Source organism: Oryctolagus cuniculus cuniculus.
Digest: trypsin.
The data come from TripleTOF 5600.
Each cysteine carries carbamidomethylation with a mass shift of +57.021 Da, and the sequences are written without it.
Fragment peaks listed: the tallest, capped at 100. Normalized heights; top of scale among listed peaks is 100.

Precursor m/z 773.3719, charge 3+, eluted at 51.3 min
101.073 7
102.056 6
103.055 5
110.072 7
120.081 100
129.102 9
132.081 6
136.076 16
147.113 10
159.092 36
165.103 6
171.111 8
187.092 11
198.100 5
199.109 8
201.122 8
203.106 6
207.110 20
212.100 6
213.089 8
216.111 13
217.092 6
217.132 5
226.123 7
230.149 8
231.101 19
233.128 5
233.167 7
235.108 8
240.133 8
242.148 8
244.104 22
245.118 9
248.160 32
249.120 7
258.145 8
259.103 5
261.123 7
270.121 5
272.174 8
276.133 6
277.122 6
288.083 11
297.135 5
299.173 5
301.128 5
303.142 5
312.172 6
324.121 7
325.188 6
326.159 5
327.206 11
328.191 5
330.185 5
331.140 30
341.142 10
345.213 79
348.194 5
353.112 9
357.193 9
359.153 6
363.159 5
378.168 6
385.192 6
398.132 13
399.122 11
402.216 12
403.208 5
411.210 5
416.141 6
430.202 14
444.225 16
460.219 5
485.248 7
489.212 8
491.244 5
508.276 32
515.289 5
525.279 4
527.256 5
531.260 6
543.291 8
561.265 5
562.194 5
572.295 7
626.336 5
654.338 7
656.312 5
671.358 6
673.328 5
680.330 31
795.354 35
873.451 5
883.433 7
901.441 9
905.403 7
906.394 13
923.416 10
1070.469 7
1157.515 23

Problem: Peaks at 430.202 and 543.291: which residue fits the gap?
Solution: Delta = 113.089; match: leucine or isoleucine (L/I) (residue mass 113.084).

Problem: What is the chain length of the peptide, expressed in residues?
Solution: Length: 20 residues.

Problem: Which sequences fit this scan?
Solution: VSGWLQTEFLSFQDGDYPTK, 99%

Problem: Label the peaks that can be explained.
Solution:
- 120.081: Imm-F
- 345.213: y3
- 159.092: Imm-W
- 795.354: y7
- 248.160: y2
- 508.276: y4
- 680.330: y6
- 331.140: SGW internal
- 1157.515: y10
- 136.076: Imm-Y
- 444.225: SGWL internal
- 430.202: b4
- 906.394: y8-NH3
- 402.216: a4
- 327.206: y3-H2O
- 288.083: DGD internal
- 923.416: y8
- 147.113: y1
- 901.441: b8
- 129.102: y1-H2O
- 357.193: GWL internal
- 242.148: LQ internal
- 199.109: PT internal
- 543.291: b5
- 230.149: y2-H2O
- 171.111: PT-CO internal
- 201.122: LS internal
- 235.108: SF internal
- 226.123: b3-H2O
- 883.433: b8-H2O
- 261.123: YP internal
- 654.338: b6-NH3
- 485.248: GWLQ internal
- 1070.469: y9
- 905.403: y8-H2O
- 378.168: TEF internal
- 416.141: QDGD internal
- 102.056: Imm-E
- 276.133: FQ internal
- 671.358: b6
- 328.191: y3-NH3
- 348.194: FLS internal
- 233.128: YP-CO internal
- 491.244: y4-NH3
- 873.451: a8
- 525.279: b5-H2O

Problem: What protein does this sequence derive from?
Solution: Acrosin-binding protein (ACRBP, G1SKA8), residues 450 to 469.

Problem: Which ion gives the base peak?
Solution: Peak m/z 120.081 -> Imm-F: the immonium ion of phenylalanine.

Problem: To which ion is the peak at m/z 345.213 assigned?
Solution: m/z 345.213 is assigned as y3, that is, the last 3 residues (PTK), charge 1+.

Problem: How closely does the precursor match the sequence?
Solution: m/z calculated: 773.3707. Resulting error: +1.5 ppm.